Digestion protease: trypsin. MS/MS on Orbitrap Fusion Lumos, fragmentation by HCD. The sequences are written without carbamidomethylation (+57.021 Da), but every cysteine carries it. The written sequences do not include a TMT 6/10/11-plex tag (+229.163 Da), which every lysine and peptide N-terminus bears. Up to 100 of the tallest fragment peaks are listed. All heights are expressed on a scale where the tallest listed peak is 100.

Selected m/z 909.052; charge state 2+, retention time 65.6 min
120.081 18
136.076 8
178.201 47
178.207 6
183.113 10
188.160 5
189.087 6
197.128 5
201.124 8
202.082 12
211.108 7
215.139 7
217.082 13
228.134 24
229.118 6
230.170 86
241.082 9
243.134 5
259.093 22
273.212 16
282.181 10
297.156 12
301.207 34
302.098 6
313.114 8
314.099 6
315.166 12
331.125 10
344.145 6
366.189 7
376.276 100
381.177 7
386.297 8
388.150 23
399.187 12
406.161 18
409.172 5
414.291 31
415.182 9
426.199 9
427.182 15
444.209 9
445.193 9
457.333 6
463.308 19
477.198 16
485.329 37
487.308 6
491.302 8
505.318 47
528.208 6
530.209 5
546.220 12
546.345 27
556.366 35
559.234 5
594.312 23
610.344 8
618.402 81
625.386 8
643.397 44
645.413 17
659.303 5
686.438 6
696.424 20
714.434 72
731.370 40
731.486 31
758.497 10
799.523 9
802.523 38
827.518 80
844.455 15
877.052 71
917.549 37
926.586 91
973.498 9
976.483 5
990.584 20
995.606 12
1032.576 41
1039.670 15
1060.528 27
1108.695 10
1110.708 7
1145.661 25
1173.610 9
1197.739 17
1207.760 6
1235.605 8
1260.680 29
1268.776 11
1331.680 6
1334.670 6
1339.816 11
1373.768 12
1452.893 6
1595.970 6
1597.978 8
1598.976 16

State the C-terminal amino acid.
K, that is, lysine.

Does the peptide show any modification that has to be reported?
Yes, the peptide bears oxidation on M12.

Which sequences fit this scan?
{"ALAASALPALVM(ox)SK": "99%"}

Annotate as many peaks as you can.
376.28 = y1+; 926.59 = y7-CH4SO+; 230.17 = tag ion; 827.52 = b7+; 714.43 = b6+; 877.05 = parent-CH4SO++; 643.40 = b5+; 485.33 = b3+; 556.37 = b4+; 301.21 = b1+; 414.29 = b2+; 546.35 = y3-CH4SO+; 696.42 = b6-H2O+; 990.58 = y7+; 463.31 = y2+; 645.41 = y4-CH4SO+; 1197.74 = y10-CH4SO+; 273.21 = a1+; 1039.67 = y8-CH4SO+; 995.61 = b9+; 1339.82 = y12-CH4SO+; 1268.78 = y11-CH4SO+; 758.50 = y5-CH4SO+; 1108.70 = b10+; 282.18 = int(ALP); 799.52 = a7+; 386.30 = a2+; 625.39 = b5-H2O+; 610.34 = y3+; 1110.71 = y9-CH4SO+; 686.44 = a6+; 1452.89 = y13-CH4SO+; 1207.76 = b11+; 457.33 = a3+

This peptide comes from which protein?
Large ribosomal subunit protein uL4 (Rpl4, Q9D8E6), residues 127 to 140.

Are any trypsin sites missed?
It has none.

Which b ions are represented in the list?
b1, b2, b3, b4, b5, b6, b7, b9, b10 and b11.